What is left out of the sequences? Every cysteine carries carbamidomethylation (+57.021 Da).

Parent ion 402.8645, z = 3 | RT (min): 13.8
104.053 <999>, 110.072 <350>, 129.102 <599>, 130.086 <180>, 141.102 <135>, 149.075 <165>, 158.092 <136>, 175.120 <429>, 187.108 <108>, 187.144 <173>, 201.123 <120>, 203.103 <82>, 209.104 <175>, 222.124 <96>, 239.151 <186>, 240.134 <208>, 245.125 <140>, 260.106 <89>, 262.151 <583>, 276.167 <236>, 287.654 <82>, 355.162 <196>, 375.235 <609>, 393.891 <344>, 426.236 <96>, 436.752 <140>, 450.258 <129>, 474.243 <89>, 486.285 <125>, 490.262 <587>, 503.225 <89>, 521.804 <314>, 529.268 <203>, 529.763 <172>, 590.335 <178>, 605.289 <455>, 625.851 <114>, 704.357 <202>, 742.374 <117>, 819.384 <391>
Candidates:
  MQKDVDDLSR [99%]
Molecular formula: C48H83N15O19S | Precursor error: +0.5 ppm | Matched intensity: 54% | Bonds covered: 8 of 9 | Measured neutral mass: 1205.572 Da | Order taken from the database: M1-Q2
Peak annotations: Imm-M at 104.053; y1-NH3+ at 158.092; y1+ at 175.120; LS internal at 201.123; y2-NH3+ at 245.125; b2+ at 260.106; y2+ at 262.151; y3+ at 375.235; y8++ at 474.243; y4+ at 490.262; b4+ at 503.225; y9-H2O++ at 529.268; y9-NH3++ at 529.763; y5+ at 605.289; y6+ at 704.357; y7+ at 819.384

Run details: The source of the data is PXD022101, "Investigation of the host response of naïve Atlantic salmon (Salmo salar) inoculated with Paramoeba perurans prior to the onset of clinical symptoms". Sample origin: Salmo salar. Experimental condition: material: blood serum. Protein digestion was performed with trypsin. Spectra were acquired by HCD fragmentation; the instrument was Q Exactive.